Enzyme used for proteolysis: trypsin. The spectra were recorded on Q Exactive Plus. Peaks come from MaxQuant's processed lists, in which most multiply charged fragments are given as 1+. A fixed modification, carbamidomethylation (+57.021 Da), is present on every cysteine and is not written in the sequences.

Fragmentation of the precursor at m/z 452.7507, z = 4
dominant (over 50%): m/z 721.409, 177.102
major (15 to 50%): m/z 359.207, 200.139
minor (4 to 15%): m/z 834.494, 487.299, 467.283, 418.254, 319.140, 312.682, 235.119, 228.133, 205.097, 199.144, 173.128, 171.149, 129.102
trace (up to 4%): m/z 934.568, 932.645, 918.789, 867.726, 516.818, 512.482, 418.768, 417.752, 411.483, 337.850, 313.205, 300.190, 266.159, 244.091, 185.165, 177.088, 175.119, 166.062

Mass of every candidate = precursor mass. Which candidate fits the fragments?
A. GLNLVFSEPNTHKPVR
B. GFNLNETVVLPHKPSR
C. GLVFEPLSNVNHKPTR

B, i.e. GFNLNETVVLPHKPSR. Ion types: b and y; matched: 1 for A, 11 for B and 1 for C.

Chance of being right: 99%
Matched peaks:
y1 175.119
y3 359.207
y4 487.299
y5(2+) 312.682
y6 721.409
y7 834.494
y7(2+) 417.752
y8(2+) 467.283
y9(2+) 516.818
b2 205.097
b3 319.140
a2 177.102
internal VV-CO 171.149
internal VV 199.144
internal NL-CO 200.139
internal NL 228.133
internal PH 235.119
internal NE 244.091
internal HK 266.159
internal TVV 300.190